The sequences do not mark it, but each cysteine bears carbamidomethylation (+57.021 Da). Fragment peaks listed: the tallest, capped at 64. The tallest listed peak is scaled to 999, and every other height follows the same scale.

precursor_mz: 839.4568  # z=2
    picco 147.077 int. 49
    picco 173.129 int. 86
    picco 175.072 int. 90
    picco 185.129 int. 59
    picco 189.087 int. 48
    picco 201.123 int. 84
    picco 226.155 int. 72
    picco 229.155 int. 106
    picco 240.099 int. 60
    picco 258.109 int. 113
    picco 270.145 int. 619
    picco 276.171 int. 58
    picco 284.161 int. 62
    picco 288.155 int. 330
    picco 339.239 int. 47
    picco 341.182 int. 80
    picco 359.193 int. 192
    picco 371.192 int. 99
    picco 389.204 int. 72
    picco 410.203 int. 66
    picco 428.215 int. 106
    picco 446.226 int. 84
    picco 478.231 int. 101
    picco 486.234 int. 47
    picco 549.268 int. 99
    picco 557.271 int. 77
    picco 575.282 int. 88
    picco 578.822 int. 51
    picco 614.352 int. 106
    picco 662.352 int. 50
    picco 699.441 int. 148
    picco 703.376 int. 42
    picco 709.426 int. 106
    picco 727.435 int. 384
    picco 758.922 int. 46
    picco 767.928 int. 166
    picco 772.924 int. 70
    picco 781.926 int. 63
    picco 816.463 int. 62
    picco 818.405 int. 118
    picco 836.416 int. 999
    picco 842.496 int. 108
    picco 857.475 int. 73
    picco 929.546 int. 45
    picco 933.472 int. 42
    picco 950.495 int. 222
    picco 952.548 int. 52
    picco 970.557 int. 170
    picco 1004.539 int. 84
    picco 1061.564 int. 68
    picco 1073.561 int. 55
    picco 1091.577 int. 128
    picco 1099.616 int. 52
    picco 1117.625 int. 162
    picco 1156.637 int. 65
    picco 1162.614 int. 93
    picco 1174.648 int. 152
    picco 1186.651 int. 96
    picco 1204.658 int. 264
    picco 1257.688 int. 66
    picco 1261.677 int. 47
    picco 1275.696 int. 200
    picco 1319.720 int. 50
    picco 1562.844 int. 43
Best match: SSIASFKDPKISTSLP - very strong, 99%
PTMs: none
Elemental formula: C75H124N18O25
Calculated mass: 1676.8985 Da
Intensity explained: 62%
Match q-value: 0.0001
Protein: Plastin-2 (Lcp1, Q61233)
Residues: 536-551
Species: Mus musculus
Observed mass: 1676.899 Da
Residues the ladder does not order: F6-D8, T13-S14
Peak labels:
y2: 229.155
y8: 842.496
y12: 1319.720
b2: 175.072
b3: 288.155
b4: 359.193
b5: 446.226
b8: 836.416
b9: 933.472
b10: 1061.564
b11: 1174.648
b12: 1261.677
b15: 1562.844
b15(2+): 781.926
y7-H2O: 727.435
b3-H2O: 270.145
b4-H2O: 341.182
b5-H2O: 428.215
b6-H2O: 575.282
b7-H2O: 703.376
b8-H2O: 818.405
b11-H2O: 1156.637
b11-H2O(2+): 578.822
b15-H2O(2+): 772.924
a2: 147.077
internal SI-CO: 173.129
internal IA: 185.129
internal ST: 189.087
internal SI: 201.123
internal PK: 226.155
internal FK: 276.171
internal PKI: 339.239
internal ISTS: 389.204
internal SFKD: 478.231
internal PKISTS: 614.352

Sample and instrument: No protease step here; the peptides were measured undigested. Mass spectrometer: Q Exactive.